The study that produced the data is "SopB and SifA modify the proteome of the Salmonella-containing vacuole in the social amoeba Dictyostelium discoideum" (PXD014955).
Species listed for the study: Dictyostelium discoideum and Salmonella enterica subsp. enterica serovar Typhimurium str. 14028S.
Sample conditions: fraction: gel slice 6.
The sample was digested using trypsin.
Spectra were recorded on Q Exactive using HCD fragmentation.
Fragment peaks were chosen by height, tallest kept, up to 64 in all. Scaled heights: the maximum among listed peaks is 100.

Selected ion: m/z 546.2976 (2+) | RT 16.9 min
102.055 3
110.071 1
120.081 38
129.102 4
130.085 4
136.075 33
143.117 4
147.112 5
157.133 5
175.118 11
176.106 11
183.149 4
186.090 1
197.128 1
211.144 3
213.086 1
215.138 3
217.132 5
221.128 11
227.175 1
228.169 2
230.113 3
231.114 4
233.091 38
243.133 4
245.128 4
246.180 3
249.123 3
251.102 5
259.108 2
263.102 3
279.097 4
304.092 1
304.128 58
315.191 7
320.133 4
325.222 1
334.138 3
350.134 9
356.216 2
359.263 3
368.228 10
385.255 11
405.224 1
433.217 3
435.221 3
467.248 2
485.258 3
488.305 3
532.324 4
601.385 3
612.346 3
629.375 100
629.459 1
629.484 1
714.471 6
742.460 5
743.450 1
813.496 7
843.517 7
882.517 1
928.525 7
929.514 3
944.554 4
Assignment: (fo)-YSALPFPLR
Probability correct: 0.65
Competing matches: YS(fo)ALPFPLR (0.25)
Localization is not certain.
Taxon: Dictyostelium discoideum; Precursor neutral mass: 1090.581 Da
Fragment assignments for the first candidate:
- 175.12: y1
- 385.26: y3
- 532.32: y4
- 629.38: y5
- 315.19: y5++
- 742.46: y6
- 813.50: y7
- 279.10: b2
- 350.13: b3
- 368.23: y3-NH3
- 612.35: y5-NH3
- 882.52: y8-H2O
- 251.10: a2
- 183.15: LP-CO internal
- 211.14: LP internal
- 217.13: PF-CO internal
- 245.13: PF internal
- 120.08: immonium F
- 136.08: immonium Y